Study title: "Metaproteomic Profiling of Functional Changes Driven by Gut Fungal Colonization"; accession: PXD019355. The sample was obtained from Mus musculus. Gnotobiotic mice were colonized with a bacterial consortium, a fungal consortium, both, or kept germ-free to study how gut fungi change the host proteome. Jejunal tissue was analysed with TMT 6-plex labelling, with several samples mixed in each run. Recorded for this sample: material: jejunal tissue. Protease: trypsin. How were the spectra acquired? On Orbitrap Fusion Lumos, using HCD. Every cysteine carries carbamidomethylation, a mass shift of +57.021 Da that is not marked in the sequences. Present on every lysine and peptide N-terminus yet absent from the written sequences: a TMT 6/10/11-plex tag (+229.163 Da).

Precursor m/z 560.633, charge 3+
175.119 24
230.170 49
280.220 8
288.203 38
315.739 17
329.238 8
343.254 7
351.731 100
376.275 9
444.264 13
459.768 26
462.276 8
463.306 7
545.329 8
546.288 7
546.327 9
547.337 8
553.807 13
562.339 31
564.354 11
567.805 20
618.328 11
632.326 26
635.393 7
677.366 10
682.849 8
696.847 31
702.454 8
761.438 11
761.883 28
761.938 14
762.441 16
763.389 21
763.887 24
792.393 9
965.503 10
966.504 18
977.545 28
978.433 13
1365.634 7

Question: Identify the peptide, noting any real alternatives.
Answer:
  KDTDSEEEIR	99%

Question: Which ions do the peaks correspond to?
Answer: 175.119 (y1+), 230.170 (whole tag), 288.203 (y2+), 351.731 (b2++), 459.768 (b4++), 546.288 (y4+), 567.805 (b6++), 632.326 (b7++), 696.847 (b8++), 702.454 (b2+), 978.433 (y8+)

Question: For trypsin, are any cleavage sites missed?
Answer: 1 (after K1).

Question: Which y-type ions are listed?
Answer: y1, y2, y4 and y8.